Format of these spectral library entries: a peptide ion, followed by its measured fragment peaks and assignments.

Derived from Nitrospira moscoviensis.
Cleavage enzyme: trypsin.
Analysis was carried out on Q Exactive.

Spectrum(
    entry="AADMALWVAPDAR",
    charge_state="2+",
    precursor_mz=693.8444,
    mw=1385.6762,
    ions={96.940: 8, 101.071: 10, 104.052: (8, "imm. M"), 110.071: 15, 120.080: 14, 129.065: 13, 129.102: 10, 136.075: 89, 143.081: (14, "b2"), 153.589: 7, 159.091: (9, "imm. W"), 175.087: 8, 175.117: (37, "y1"), 181.096: 8, 185.129: 9, 185.164: 38, 186.123: 9, 201.122: 12, 209.050: 9, 213.159: 17, 215.138: 8, 243.133: 13, 246.155: (100, "y2"), 247.073: 8, 249.158: 54, 256.143: 16, 258.107: (39, "b3"), 277.153: 28, 300.156: 9, 301.028: 12, 313.150: 12, 318.109: (21, "int ADM"), 329.143: 8, 358.158: 9, 371.192: 9, 383.192: (10, "int VAPD"), 384.189: 8, 389.148: (20, "b4"), 441.207: (10, "y4-NH3"), 458.236: (16, "y4"), 460.181: (12, "b5"), 470.349: 8, 529.272: (34, "y5"), 628.338: (41, "y6"), 673.356: 10, 724.398: 12, 724.895: 13, 772.416: 9, 772.928: 53, 773.430: 56, 814.421: (63, "y7"), 815.411: 30, 821.415: 9, 857.510: 16, 873.465: 28, 918.461: 9, 927.484: (20, "y8"), 972.538: 14, 998.532: (10, "y9"), 1043.564: 19, 1085.612: 13, 1087.610: 10, 1172.596: 9, 1350.734: 8}
)
Estimated probability: 99%

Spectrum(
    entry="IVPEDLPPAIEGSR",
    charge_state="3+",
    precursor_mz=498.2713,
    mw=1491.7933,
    ions={107.049: 11, 110.071: 9, 112.087: (12, "imm. R-NH3"), 119.049: 7, 120.080: 83, 128.070: 7, 129.102: 35, 130.086: 16, 136.075: 52, 143.117: 31, 147.044: 15, 147.112: 19, 158.092: (9, "y1-NH3"), 175.118: (75, "y1"), 185.164: (39, "a2"), 193.095: 7, 199.107: 9, 201.123: 12, 213.159: (8, "b2"), 219.148: 100, 221.473: 7, 247.143: 65, 269.123: 9, 276.075: 13, 282.596: 10, 286.149: 16, 291.602: 9, 292.100: 7, 296.614: 10, 300.605: 7, 304.161: 20, 318.560: 8, 319.124: 50, 319.171: (14, "y3"), 327.564: 17, 332.133: 11, 341.137: 10, 342.127: (36, "int PED"), 365.195: (8, "y7++"), 370.120: 7, 374.079: 10, 383.082: 9, 383.625: 10, 401.580: 9, 413.722: (10, "y8++"), 415.593: 9, 417.244: 24, 425.733: 7, 427.213: 9, 429.594: 10, 448.211: (17, "y4"), 455.211: (12, "int PEDL"), 470.362: 8, 509.764: 10, 511.138: 7, 512.116: 10, 528.274: 15, 546.283: 7, 552.262: (10, "int PEDLP"), 561.291: (11, "y5"), 592.216: 7, 632.330: (9, "y6"), 729.375: (16, "y7"), 826.432: (16, "y8")}
)
Estimated probability: 99%

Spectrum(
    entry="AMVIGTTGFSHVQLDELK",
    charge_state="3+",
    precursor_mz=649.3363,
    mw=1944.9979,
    ions={136.075: 11, 147.112: (43, "y1"), 159.075: (7, "int GT"), 167.081: 7, 173.128: 9, 175.089: (69, "a2"), 175.118: 13, 183.148: 12, 185.091: 30, 185.164: (27, "int VI-CO"), 188.073: 12, 199.179: 7, 201.122: 6, 203.084: (100, "b2"), 203.120: 6, 211.143: 10, 213.158: (7, "int VI"), 233.094: 19, 233.163: 6, 240.133: 6, 242.112: 9, 242.149: (9, "int QL"), 244.091: 6, 257.130: 8, 259.091: 6, 260.195: (26, "y2"), 261.090: 14, 275.206: 8, 299.134: 6, 302.152: (28, "b3"), 324.228: 6, 343.142: 7, 346.180: 9, 357.176: (7, "int QLD"), 371.229: (8, "y3-H2O"), 389.237: (7, "y3"), 493.247: 18, 518.294: 14, 534.343: 6, 564.288: 22, 631.376: 15, 636.829: (9, "y11++"), 654.311: 6, 670.300: 6, 687.349: (8, "y12++"), 724.315: 34, 728.385: (7, "y6-NH3"), 744.459: 26, 745.415: 11, 757.376: (9, "y14-H2O++"), 766.388: (21, "y14++"), 783.362: 8, 787.370: 6, 822.926: (6, "y15++"), 823.422: (7, "y15++ isotope"), 837.395: 14, 844.472: (12, "y7"), 857.542: 18, 981.528: (10, "y8"), 1067.681: 16, 1068.554: (9, "y9"), 1069.535: 7, 1272.640: (8, "y11"), 1273.611: 8}
)
Estimated probability: 99%

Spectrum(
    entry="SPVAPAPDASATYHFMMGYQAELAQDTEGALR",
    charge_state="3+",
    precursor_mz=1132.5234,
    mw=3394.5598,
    ions={238.117: 8, 240.133: (7, "int APA"), 256.128: 8, 266.148: (54, "b3-H2O"), 268.164: (19, "int PVA"), 284.124: (13, "int APD"), 284.159: (100, "b3"), 285.132: (6, "int HF"), 327.201: (15, "a4"), 337.184: (17, "b4-H2O"), 355.196: (77, "b4"), 355.238: 6, 416.260: (25, "y4"), 523.285: (6, "b6"), 525.230: 7, 646.349: (43, "y6"), 693.315: 6, 711.324: 5, 761.375: (14, "y7"), 843.363: 9, 872.408: (5, "y8-NH3"), 889.430: (21, "y8"), 960.468: (40, "y9"), 990.424: 12, 1005.487: 6, 1011.451: 14, 1073.545: (26, "y10"), 1121.462: 7, 1158.517: 16, 1175.540: 8, 1202.586: (14, "y11"), 1217.042: 6, 1273.640: (23, "y12"), 1289.551: 6, 1290.561: 8, 1322.587: (6, "y24-NH3++"), 1331.102: (8, "y24++"), 1331.604: (14, "y24++ isotope"), 1374.636: 6, 1384.672: (10, "y13-NH3"), 1401.687: (18, "y13"), 1420.614: 6, 1428.626: (7, "y26-NH3++"), 1437.141: (16, "y26++"), 1437.637: (34, "y26++ isotope"), 1472.627: 8, 1473.149: 6, 1512.136: 7, 1512.687: (6, "b15"), 1521.180: (17, "y28++"), 1521.682: (44, "y28++ isotope"), 1522.647: 21, 1557.188: 8, 1564.744: (7, "y14"), 1621.765: (27, "y15"), 1752.810: (21, "y16"), 1883.850: (18, "y17"), 1884.840: (26, "y17 isotope"), 2030.936: (21, "y18"), 2031.896: 21, 2167.962: (14, "y19"), 2169.941: 12, 2170.975: 6, 2432.046: 8}
)
Estimated probability: 99%

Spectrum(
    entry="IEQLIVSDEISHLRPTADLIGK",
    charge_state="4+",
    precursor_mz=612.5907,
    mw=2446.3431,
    ions={175.119: 13, 183.148: 10, 185.164: 39, 186.122: (11, "y2-H2O"), 187.106: (9, "y2-NH3"), 196.143: 11, 197.128: 25, 199.179: 34, 200.139: 17, 203.065: 9, 204.133: (61, "y2"), 213.159: 19, 214.154: 19, 215.138: (68, "a2"), 224.138: 14, 227.174: 18, 239.094: 23, 240.096: 32, 241.090: 11, 242.148: 21, 243.132: (44, "b2"), 258.107: 22, 285.009: 11, 287.005: 10, 299.060: 24, 301.060: 12, 317.217: (13, "y3"), 332.107: (11, "int SDE"), 338.206: 8, 353.180: (18, "b3-H2O"), 355.068: 58, 355.233: (13, "int QLI"), 357.066: 100, 371.191: (35, "b3"), 417.033: 11, 420.991: 9, 430.300: (13, "y4"), 434.216: 8, 484.275: (12, "b4"), 604.320: 13, 654.369: (19, "y12++"), 661.818: 14, 662.320: 15, 704.371: 9, 710.915: (11, "y13++"), 711.356: 10, 711.860: 12, 718.362: 16, 753.369: 12, 767.896: 12, 768.400: 14, 775.425: 11, 790.388: 10, 814.468: (9, "y8"), 824.442: (14, "y15-NH3++"), 832.950: (18, "y15++"), 867.453: (9, "y16-H2O++"), 876.464: (53, "y16++"), 878.447: 10, 925.999: (33, "y17++"), 978.466: 9, 982.536: (12, "y18++"), 1322.618: 12, 1435.706: 8}
)
Estimated probability: 99%